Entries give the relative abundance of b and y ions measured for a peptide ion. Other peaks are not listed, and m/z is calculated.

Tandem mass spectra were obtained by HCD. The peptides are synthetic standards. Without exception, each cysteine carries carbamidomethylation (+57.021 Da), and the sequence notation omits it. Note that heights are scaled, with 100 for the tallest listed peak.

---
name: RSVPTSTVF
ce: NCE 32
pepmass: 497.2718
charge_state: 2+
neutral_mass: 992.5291
mz: [166.086,220.634,244.140,265.155,271.158,343.209,440.262,541.309,628.341,651.335,729.389,828.457]
intensity: [69,5,1,12,15,19,1,24,15,1,100,45]
ion: ["y1","b4++","b2","y2","b5++","b3","b4","b5","b6","y6","b7","b8"]

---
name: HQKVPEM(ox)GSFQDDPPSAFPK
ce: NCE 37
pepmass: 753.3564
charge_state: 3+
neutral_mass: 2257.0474
mz: [147.113,244.166,266.125,323.682,360.195,372.208,391.234,394.220,433.713,462.271,493.288,505.740,549.303,579.274,646.356,719.383,743.409,758.330,973.463]
intensity: [19,70,41,2,2,5,18,13,2,6,17,5,4,4,18,3,100,4,3]
ion: ["y1","y2","b2","y6++","b6++","y7++","y3","b3","b7++","y4","b4","b9++","y5","b10++","y6","b6","y7","b13++","y9"]

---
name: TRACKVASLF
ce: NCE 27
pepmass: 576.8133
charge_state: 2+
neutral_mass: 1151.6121
mz: [166.086,258.156,279.170,358.697,366.202,394.216,437.239,437.732,489.224,494.274,617.319,716.387,787.424,874.456]
intensity: [100,4,18,5,5,14,4,18,13,86,16,26,39,16]
ion: ["y1","b2","y2","b6++","y3","b7++","y4","b8++","b4","b9++","b5","b6","b7","b8"]

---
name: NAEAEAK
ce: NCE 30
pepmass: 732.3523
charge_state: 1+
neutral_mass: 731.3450
mz: [186.087,315.130,347.193,386.167,418.230,515.210,547.272]
intensity: [23,29,26,64,90,100,36]
ion: ["b2","b3","y3","b4","y4","b5","y5"]

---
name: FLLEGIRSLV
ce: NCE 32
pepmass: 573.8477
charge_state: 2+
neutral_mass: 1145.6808
mz: [118.086,231.170,261.160,374.244,415.250,443.771,458.766,474.303,503.286,560.308,587.388,644.409,673.392,773.452,829.493,886.536,916.525,999.620,1029.609]
intensity: [2,1,45,5,1,1,1,7,1,1,4,53,1,62,2,100,3,9,2]
ion: ["y1","y2","b2","b3","b7++","y8++","b8++","y4","b4","b5","y5","y6","b6","y7","b7","y8","b8","y9","b9"]

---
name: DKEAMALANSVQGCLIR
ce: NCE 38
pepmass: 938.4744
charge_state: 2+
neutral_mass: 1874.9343
mz: [175.119,244.129,288.203,373.172,401.287,444.209,516.245,561.318,575.249,618.339,646.286,746.398,759.371,830.408,845.466,932.498,1046.541,1117.578,1230.662,1301.699,1432.740,1503.777,1632.820]
intensity: [35,23,9,30,7,33,2,2,12,23,12,20,6,2,17,34,56,100,67,67,30,25,5]
ion: ["y1","b2","y2","b3","y3","b4","b10++","y4","b5","y5","b6","y6","b7","b8","y7","y8","y9","y10","y11","y12","y13","y14","y15"]

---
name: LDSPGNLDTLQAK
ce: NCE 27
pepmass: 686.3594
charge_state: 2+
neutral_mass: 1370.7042
mz: [147.113,218.150,229.118,316.150,346.208,413.203,451.751,459.293,470.225,528.788,560.340,572.304,584.267,629.817,675.367,697.352,788.451,902.494,959.516,1026.510,1056.568,1143.600,1154.569,1258.627]
intensity: [3,8,20,9,5,1,1,3,1,100,9,60,2,1,24,2,14,10,17,1,27,9,1,4]
ion: ["y1","y2","b2","b3","y3","b4","y8++","y4","b5","y10++","y5","y11++","b6","y12++","y6","b7","y7","y8","y9","b10","y10","y11","b11","y12"]

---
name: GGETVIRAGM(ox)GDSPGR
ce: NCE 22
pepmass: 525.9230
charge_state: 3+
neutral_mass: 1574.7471
mz: [115.050,165.100,175.119,208.616,244.093,294.640,329.193,345.140,357.201,368.158,392.719,396.669,416.225,421.230,432.187,444.209,494.748,510.238,523.258,531.252,557.293,566.780,580.772,588.274,616.314,624.288,666.838,672.814,713.394,731.359,735.309,784.431,792.331,841.453,863.368]
intensity: [5,1,1,1,9,1,1,8,1,2,1,1,7,1,2,10,2,20,1,1,2,100,1,5,40,1,49,1,1,3,1,1,1,1,1]
ion: ["b2","y3++","y1","y4++","b3","y6++","y3","b4","b7++","y7++","b8++","y8++","y4","b9++","y9++","b5","b10++","y10++","b11++","y5","b6","y11++","b12++","y6","y12++","b13++","y13++","b14++","b7","y14++","y7","b8","y8","b9","y9"]

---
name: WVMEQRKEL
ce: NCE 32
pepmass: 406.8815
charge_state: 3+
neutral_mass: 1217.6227
mz: [132.102,286.155,337.203,389.239,415.703,467.245,516.779,545.341,673.399,802.442,933.482]
intensity: [29,3,6,6,3,64,27,16,50,100,47]
ion: ["y1","b2","y5++","y3","b6++","y7++","y8++","y4","y5","y6","y7"]

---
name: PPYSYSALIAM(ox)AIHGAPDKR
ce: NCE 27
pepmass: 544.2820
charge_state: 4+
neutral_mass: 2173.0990
mz: [175.119,258.150,303.214,358.176,390.709,394.873,432.568,445.208,447.251,470.262,482.770,515.294,556.287,591.806,608.271,643.352,648.348,695.304,704.890,740.409,766.341,780.411,830.414,879.425,893.495,992.509]
intensity: [3,1,25,3,4,6,14,3,3,8,6,4,22,100,4,5,86,8,18,4,50,8,1,37,1,3]
ion: ["y1","y4++","y2","b3","y7++","y11+++","y12+++","b4","y8++","y13+++","y9++","y4","y10++","y11++","b5","y6","y12++","b6","y13++","y14++","b7","y7","b16++","b8","y8","b9"]

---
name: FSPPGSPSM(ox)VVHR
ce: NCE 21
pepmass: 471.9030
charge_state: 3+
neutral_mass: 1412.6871
mz: [156.593,175.119,206.127,235.108,255.661,312.178,329.179,332.160,411.246,421.221,429.213,464.737,493.248,510.315,541.774,573.267,590.301,633.817,657.350,744.382,841.435,904.387,1082.541]
intensity: [1,1,1,17,1,2,1,1,3,1,1,1,2,2,33,1,100,7,1,1,1,1,1]
ion: ["y2++","y1","y3++","b2","y4++","y2","y5++","b3","y3","y7++","b4","y8++","y9++","y4","y10++","b6","y11++","y12++","y5","y6","y7","b9","y10"]

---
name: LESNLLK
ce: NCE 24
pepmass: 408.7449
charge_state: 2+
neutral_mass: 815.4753
mz: [147.113,243.134,244.166,260.197,444.209,487.324,557.293,574.356,703.398]
intensity: [14,33,4,7,3,3,4,100,67]
ion: ["y1","b2","y4++","y2","b4","y4","b5","y5","y6"]